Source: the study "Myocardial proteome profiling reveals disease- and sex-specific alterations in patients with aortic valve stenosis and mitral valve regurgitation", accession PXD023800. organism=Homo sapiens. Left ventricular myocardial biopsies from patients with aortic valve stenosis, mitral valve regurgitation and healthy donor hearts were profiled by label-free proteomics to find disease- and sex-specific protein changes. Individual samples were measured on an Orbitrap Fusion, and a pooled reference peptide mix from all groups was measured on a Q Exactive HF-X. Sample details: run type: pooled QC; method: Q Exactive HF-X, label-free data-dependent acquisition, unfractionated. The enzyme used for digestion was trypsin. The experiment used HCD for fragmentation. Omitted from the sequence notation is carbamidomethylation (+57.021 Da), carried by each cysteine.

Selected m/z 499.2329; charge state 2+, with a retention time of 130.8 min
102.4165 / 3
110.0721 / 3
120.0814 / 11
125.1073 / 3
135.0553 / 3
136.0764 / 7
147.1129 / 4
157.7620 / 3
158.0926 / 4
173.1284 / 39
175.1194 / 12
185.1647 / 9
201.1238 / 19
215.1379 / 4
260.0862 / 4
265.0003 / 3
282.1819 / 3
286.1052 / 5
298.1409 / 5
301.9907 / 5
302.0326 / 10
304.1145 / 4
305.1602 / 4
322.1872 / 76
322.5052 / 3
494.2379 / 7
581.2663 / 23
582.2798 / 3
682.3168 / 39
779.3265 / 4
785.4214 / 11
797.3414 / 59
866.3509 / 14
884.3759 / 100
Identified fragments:
* 175.1194 = y1
* 322.1872 = y2
* 494.2379 = y4
* 581.2663 = y5
* 682.3168 = y6
* 797.3414 = y7
* 884.3759 = y8
* 201.1238 = b2
* 158.0926 = y1-NH3
* 305.1602 = y2-NH3
* 779.3265 = y7-H2O
* 298.1409 = b3-H2O
* 173.1284 = a2
* 260.0862 = SGD internal
* 286.1052 = SDT-H2O internal
* 304.1145 = SDT internal
* 120.0814 = Imm-F
Best match: ISDTSGDFR (confident)
Chemical formula: C41H64N12O17 | Monoisotopic mass: 996.4512 Da | Matched intensity: 82% | Backbone bonds with an ion: 7 of 8 | Precursor neutral mass: 996.451 Da | Stretches of unproven order: G6-D7